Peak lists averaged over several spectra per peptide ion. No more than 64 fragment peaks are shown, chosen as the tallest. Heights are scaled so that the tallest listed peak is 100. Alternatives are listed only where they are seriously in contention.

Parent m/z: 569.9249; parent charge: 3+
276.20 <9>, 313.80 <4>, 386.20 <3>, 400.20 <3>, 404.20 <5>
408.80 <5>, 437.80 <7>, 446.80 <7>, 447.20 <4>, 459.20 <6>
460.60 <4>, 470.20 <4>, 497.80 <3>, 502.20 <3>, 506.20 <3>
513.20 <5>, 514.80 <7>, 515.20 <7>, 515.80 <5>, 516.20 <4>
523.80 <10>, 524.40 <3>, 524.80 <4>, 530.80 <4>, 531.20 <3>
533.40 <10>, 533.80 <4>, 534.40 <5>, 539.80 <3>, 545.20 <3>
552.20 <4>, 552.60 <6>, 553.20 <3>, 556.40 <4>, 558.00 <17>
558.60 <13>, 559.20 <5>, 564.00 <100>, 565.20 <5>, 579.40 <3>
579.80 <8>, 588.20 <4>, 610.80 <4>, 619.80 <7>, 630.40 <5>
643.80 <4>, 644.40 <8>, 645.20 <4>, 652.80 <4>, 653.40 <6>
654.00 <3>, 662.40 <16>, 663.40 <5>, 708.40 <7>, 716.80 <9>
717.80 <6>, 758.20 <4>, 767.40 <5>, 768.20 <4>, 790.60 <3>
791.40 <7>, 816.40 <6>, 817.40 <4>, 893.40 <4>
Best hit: KNNLC[Carbamidomethyl]GETEEEQTR [99%]
Elemental formula: C66H110N22O29S; Monoisotopic mass: 1706.7530 Da; Bonds covered: 8 of 13; Residues the ladder does not order: K1-L4, G6-E7, T13-R14
Ion assignments: 276.20 y2, 404.20 y3, 533.40 y4, 662.40 y5, 791.40 y6, 539.80 y9^2, 619.80 y10^2, 630.40 b5, 816.40 b7, 523.80 b9^2, 716.80 b12^2, 386.20 y3-18, 564.00 precursor-18^3, 663.40 y5 13C, 817.40 b7 13C

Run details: The sample comes from Danio rerio. Peptides were fragmented with CID. Fragment tolerance: 0.5 m/z.